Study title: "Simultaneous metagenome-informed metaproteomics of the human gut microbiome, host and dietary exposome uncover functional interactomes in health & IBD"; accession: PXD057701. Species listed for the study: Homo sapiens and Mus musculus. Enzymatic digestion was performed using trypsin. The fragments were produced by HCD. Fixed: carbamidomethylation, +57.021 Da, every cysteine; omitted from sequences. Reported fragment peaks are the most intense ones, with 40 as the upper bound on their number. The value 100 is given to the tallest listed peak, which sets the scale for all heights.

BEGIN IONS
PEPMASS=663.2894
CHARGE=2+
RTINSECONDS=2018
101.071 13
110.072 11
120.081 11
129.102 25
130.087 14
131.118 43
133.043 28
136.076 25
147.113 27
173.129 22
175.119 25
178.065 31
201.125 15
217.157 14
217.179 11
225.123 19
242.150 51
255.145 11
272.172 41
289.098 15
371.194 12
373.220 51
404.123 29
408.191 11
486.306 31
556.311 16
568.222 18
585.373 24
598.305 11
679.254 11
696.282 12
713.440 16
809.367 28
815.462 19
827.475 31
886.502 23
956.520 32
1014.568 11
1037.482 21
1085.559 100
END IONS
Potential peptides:
1. CQDILQCTCK: confident, 99%
Mods: only the fixed ones | Mass error: +5.2 ppm | Share of listed intensity explained: 26% | Bond coverage: 7 of 9 | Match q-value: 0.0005 | Source protein: Mucin-13 (Muc13, P19467) | Observed mass: 1324.564 Da | Stretches of unproven order: C1-Q2, T8-C9
Fragment matches:
101.071 imm(Q)
129.102 y_1-H2O
130.087 y_1-NH3
133.043 a_1
147.113 y_1
289.098 b_2
404.123 b_3
408.191 y_3
568.222 y_4
679.254 y_5-NH3
696.282 y_5
809.367 y_6
1037.482 y_8